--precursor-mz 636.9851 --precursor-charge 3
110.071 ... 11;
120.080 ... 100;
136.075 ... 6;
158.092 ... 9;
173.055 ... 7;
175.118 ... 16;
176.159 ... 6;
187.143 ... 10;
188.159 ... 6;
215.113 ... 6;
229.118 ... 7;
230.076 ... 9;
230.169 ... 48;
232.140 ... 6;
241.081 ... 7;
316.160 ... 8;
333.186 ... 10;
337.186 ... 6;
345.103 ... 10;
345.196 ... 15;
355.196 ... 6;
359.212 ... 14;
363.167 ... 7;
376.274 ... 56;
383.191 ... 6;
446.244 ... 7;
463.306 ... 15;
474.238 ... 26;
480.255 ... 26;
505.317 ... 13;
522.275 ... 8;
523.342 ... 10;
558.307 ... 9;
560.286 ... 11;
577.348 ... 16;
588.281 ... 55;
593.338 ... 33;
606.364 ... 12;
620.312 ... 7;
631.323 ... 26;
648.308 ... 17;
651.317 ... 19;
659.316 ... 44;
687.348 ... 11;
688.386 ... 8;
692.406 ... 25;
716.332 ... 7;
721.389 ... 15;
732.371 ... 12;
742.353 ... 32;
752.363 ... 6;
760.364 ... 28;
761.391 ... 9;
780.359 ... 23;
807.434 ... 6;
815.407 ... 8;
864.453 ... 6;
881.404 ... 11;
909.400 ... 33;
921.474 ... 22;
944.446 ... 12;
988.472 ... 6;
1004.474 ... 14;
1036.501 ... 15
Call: [+229.1629]-DENATLDGGDVLFTGR
Match confidence: 99%
Modified residues: a TMT 6/10/11-plex tag on the N-terminus
Chemical formula: C78[13C]4H130N21[15N]O30
Calculated mass: 1907.9428 Da
Precursor mass error: -4.9 ppm
Intensity explained: 60%
Backbone bonds with an ion: 15 of 15
Source protein: N(G),N(G)-dimethylarginine dimethylaminohydrolase 1 (DDAH1, O94760)
Position in protein: 121-136
Organism: Homo sapiens
Order not shown by the fragments: none
Identified fragments:
- y1 +R, 175.118
- y2 +G, 232.140
- y3 +T, 333.186
- y4 +F, 480.255
- y5 +L, 593.338
- y6 +V, 692.406
- y7 +D, 807.434
- y8 +G, 864.453
- y9 +G, 921.474
- y10 +D, 1036.501
- b1 +[+229.1629]-D, 345.196
- b2 +E, 474.238
- b3 +N, 588.281
- b4 +A, 659.316
- b5 +T, 760.364
- b7 +LD, 988.472
- y1-NH3, 158.092
- y2-NH3, 215.113
- y3-NH3, 316.160
- b5-H2O, 742.353
- a2, 446.244
- a3, 560.286
- a4, 631.323
- a5, 732.371
- DG internal, 173.055
- LD internal, 229.118
- DGG internal, 230.076
- DGGD internal, 345.103
- F immonium, 120.080
- whole tag, 230.169

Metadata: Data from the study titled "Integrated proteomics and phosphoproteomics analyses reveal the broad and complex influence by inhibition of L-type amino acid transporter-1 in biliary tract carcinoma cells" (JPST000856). Sample: Homo sapiens. Recorded for this sample: strain: KKU-213; material: biliary tract cancer cells; extract: whole proteome. Protease used: trypsin. Run on Q Exactive.